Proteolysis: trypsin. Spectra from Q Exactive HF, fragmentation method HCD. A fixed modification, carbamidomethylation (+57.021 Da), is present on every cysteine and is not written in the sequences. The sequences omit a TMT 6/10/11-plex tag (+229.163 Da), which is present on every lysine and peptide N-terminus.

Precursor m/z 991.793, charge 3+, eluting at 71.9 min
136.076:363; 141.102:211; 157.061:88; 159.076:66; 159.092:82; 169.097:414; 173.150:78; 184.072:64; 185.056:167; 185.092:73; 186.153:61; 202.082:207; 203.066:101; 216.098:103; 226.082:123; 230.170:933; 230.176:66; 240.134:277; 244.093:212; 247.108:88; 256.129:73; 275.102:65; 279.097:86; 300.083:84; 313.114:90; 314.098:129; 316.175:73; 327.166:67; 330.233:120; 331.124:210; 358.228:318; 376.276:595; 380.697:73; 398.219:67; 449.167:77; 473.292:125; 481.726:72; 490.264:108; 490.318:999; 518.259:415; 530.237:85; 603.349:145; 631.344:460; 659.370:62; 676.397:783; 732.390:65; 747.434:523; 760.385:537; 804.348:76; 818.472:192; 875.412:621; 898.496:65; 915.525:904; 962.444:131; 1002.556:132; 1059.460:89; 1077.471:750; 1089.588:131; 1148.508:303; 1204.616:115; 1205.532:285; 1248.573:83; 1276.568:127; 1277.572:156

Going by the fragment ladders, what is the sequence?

The 3+ precursor at m/z 991.793 corresponds to a neutral mass of 2972.357 Da.

The y series goes from the C-terminus, and its starting value is water plus a proton (19.018):
y1 376.276: +357.258 = K(+229.16)
y2 490.318: +114.042 = N
y3 676.397: +186.079 = W
y4 747.434: +71.037 = A
y5 818.472: +71.038 = A
y6 915.525: +97.053 = P
y7 1002.556: +87.031 = S
y8 1089.588: +87.032 = S
y9 1204.616: +115.028 = D
Taking the last y ion from MH+ leaves 1768.75 = a gap, left open

b series | from N-terminus | start H+ (1.007):
b1 358.228: +357.221 = Q with the terminal +229.16
b2 518.259: +160.031 = C(+57.02)
b3 631.344: +113.085 = L/I
b4 760.385: +129.041 = E
b5 875.412: +115.027 = D
b6 962.444: +87.032 = S
b7 1077.471: +115.027 = D
b8 1148.508: +71.037 = A
b9 1205.532: +57.024 = G
b10 1276.568: +71.036 = A

From b 1276.568, y 1204.616 and the neutral mass: 493.19 = a gap, left open

That gives QCLEDSDAGA(493.19 Da)DSSPAAWNK; these steps do not settle the rest. Any L could be I.

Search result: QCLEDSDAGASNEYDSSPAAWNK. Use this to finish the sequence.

493.19 Da is SNEY, whose residues add up to 493.181.
The whole peptide comes to 2972.350 Da, against 2972.357 measured.

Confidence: confident
Ions assigned: {"y2": 490.318, "intact tag": 230.170, "y6": 915.525, "y3": 676.397, "b7": 1077.471, "b5": 875.412, "y1": 376.276, "b4": 760.385, "y4": 747.434, "b3": 631.344, "b2": 518.259, "internal PA": 169.097, "imm. Y": 136.076, "b1": 358.228, "b8": 1148.508, "b9": 1205.532, "internal PAA": 240.134, "internal NE": 244.093, "internal PA-CO": 141.102, "internal SNE": 331.124, "internal SN": 202.082, "y5": 818.472, "internal DS-H2O": 185.056, "b10 isotope": 1277.572, "a3": 603.349, "y7": 1002.556, "y8": 1089.588, "b6": 962.444, "b10": 1276.568, "y2-NH3": 473.292, "internal NE-H2O": 226.082, "a1": 330.233, "y9": 1204.616, "a2": 490.264, "internal GAS": 216.098, "internal DS": 203.066, "internal SNE-H2O": 313.114, "b7-H2O": 1059.460, "internal YD": 279.097, "a10": 1248.573, "imm. W": 159.092, "internal SPA": 256.129, "internal SP": 185.092, "internal SPAA": 327.166, "internal AS": 159.076, "a4": 732.390, "y6-NH3": 898.496, "internal SN-H2O": 184.072, "y3-NH3": 659.370}